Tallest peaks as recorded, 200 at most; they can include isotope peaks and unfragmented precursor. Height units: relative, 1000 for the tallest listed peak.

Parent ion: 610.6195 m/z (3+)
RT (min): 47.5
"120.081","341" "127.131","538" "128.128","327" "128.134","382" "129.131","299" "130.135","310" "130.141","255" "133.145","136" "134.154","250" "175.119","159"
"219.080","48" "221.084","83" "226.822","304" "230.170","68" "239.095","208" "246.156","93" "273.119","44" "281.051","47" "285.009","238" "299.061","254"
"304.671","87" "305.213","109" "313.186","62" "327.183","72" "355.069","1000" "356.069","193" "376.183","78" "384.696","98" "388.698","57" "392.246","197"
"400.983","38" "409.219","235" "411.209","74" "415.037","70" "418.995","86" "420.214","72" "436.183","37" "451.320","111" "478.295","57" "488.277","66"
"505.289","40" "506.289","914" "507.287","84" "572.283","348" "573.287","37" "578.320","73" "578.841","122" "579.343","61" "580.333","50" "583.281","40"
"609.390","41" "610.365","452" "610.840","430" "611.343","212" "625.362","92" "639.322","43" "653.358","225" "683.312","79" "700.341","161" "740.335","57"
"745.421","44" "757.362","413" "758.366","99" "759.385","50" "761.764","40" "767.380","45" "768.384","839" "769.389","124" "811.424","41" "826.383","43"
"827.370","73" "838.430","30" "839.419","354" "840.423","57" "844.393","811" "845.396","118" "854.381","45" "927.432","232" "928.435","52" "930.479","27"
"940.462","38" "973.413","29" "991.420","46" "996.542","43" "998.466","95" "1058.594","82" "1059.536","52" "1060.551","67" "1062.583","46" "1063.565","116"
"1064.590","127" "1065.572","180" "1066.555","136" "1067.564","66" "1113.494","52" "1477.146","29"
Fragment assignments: y1 (175.12), y2 (246.16), y3 (409.22), y4 (572.28), y5 (700.34), y6 (757.36), y7 (844.39), y8 (991.42), b1 (392.25), b2 (506.29), b3 (653.36), b4 (768.38), b5 (839.42), y5-NH3 (683.31), y6-NH3 (740.34), y7-H2O (826.38), y7-NH3 (827.37), y8-CH4SO (927.43), y8-H2O (973.41), y9-CH4SO (998.47), y10-CH4SO (1113.49), b2-H2O (488.28), a2 (478.30), a3 (625.36), a5 (811.42), int. AM[Oxidation] (219.08), int. SGQ (273.12), int. SGQY (436.18), imm. F (120.08), tag ion (305.21), tag reporter (127.13), tag reporter (128.13), tag reporter (128.13), tag reporter (129.13), tag reporter (130.14), tag reporter (130.14), tag reporter (133.15), tag reporter (134.15), b2 isotope (507.29), y4 isotope (573.29), y6 isotope (758.37), b4 isotope (769.39), b5 isotope (840.42), y7 isotope (845.40), y8-CH4SO isotope (928.44)
Ranked matches:
* [TMTpro]-SNFDAM[Oxidation]SGQYYAR: firm, 99%
Modifications: a TMTpro tag on the N-terminus and oxidation on M6
Formula: C73[13C]7H117N19[15N]2O26S
Monoisotopic mass: 1828.8375 Da
Error: -0.4 ppm
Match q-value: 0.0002
Order not fixed by the main ion series: none

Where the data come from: The digesting enzyme was trypsin. The spectra were recorded on Orbitrap Fusion Lumos.